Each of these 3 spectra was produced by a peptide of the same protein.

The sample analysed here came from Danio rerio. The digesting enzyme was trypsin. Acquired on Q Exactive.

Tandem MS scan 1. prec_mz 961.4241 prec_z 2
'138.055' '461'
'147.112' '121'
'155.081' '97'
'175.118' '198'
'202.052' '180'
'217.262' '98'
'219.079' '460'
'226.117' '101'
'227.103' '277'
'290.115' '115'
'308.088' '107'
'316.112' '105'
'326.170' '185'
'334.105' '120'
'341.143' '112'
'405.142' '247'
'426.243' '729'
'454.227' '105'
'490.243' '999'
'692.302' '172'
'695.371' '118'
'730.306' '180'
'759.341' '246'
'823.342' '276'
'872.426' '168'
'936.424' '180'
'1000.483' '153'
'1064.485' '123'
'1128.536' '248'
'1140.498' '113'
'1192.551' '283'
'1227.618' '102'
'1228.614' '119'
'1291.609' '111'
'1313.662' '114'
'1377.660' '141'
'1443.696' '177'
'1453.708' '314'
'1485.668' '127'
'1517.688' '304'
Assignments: y4 490.243, y4-CH4SO 426.243, b2 219.079, y13-CH4SO 1453.708, y10 1192.551, int. PE 227.103, y7 823.342, b4 405.142, y7-CH4SO 759.341, y1 175.118, int. PEV 326.170, b7 730.306, y8 936.424, y6 692.302, y8-CH4SO 872.426, y9-CH4SO 1000.483, y9 1064.485, int. M(ox)AD 334.105, y11-CH4SO iso1 1228.614, int. PEVQQI 695.371, b3 290.115, b4-CH4SO 341.143, y11 1291.609, int. PEVQ 454.227, y11-CH4SO 1227.618, b3-CH4SO 226.117, b2-CH4SO 155.081
Plausible peptides:
  AM(ox)ADPEVQQIMSDPAM(ox)R, probability 99%

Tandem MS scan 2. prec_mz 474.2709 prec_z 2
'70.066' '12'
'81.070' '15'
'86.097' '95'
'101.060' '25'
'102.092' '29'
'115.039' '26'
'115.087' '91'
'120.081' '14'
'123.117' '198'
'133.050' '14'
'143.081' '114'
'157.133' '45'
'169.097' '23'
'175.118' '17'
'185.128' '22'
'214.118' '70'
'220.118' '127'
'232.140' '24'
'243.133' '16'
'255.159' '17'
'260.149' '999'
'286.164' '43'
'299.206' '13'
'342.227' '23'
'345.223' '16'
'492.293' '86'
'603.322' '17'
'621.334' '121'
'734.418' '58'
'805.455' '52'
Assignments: y5 621.334, b2 143.081, imm. L/I 86.097, a2 115.087, y4 492.293, b3 214.118, y6 734.418, y7 805.455, y2 232.140, y1 175.118, y3 345.223, imm. F 120.081
Plausible peptides:
  AAALEFLGR, probability 99%

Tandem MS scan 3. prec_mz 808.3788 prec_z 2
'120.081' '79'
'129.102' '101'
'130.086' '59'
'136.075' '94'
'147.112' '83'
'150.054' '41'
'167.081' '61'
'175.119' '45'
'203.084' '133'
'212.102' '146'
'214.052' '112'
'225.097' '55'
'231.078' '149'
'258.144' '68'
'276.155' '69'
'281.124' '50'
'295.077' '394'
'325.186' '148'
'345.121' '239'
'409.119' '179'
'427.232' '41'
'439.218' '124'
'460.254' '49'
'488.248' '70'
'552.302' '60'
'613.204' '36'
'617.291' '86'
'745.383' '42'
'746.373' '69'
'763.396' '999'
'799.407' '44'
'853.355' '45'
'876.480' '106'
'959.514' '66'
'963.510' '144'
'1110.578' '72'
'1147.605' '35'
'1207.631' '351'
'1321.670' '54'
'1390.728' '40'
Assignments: y6 763.396, b2 295.077, y10 1207.631, b3-CH4SO 345.121, b3 409.119, b2-CH4SO 231.078, int. IPN 325.186, int. NP 212.102, y8 963.510, y3 439.218, y7 876.480, y1-H2O 129.102, imm. Y 136.075, int. PNLYE 617.291, y1 147.112, imm. F 120.081, y9 1110.578, int. PNLY 488.248, y6-NH3 746.373, y2 276.155, y2-H2O 258.144, y4 552.302, y1-NH3 130.086, y11 1321.670, b7 853.355, y6-H2O 745.383
Plausible peptides:
  M(ox)M(ox)NPFSIPNLYEK, probability 99%

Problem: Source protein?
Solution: Stress-induced-phosphoprotein 1 (stip1, Q5RKM3).

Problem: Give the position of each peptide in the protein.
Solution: AAALEFLGR (79-87), MMNPFSIPNLYEK (124-136), AMADPEVQQIMSDPAMR (488-504).

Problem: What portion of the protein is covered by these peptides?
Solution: 39 of 542 amino acid residues (7%).